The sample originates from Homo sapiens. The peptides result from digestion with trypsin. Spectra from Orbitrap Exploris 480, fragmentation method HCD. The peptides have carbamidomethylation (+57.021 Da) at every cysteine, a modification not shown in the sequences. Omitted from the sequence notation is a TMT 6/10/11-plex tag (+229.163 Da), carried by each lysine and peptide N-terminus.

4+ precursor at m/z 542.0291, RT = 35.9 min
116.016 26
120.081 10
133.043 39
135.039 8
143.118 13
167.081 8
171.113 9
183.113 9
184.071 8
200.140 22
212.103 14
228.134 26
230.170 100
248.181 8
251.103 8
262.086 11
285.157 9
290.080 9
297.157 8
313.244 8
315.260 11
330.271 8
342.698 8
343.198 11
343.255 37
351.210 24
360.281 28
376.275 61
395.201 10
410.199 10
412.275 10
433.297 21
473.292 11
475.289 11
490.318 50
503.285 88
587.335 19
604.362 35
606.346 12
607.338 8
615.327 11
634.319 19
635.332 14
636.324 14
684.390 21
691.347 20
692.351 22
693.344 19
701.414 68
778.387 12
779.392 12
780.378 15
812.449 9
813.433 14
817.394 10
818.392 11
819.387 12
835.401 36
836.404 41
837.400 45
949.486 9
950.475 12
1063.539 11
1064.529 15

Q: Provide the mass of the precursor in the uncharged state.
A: By the relation M = (m/z − 1.00728) × 4, M is 2164.087 Da.

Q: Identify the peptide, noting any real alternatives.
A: {"LCMGSGLNLCEPNNK": "very strong, 99%"}

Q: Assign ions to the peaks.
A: immonium C(cam) (133.043) | int(GL-CO) (143.118) | int(GL) (171.113) | int(LN-CO) (200.140) | int(PN) (212.103) | int(LN) (228.134) | whole tag (230.170) | int(CE-CO) (262.086) | int(GLN) (285.157) | int(CE) (290.080) | a1 (315.260) | y4-NH3^2 (342.698) | b1 (343.255) | y4^2 (351.210) | y1 (376.275) | y2-NH3 (473.292) | a2 (475.289) | y2 (490.318) | b2 (503.285) | y3-NH3 (587.335) | y3 (604.362) | b3 (634.319) | y4-NH3 (684.390) | b4 (691.347) | y4 (701.414) | y5-H2O (812.449) | y5-NH3 (813.433) | b6-H2O (817.394) | b6 (835.401)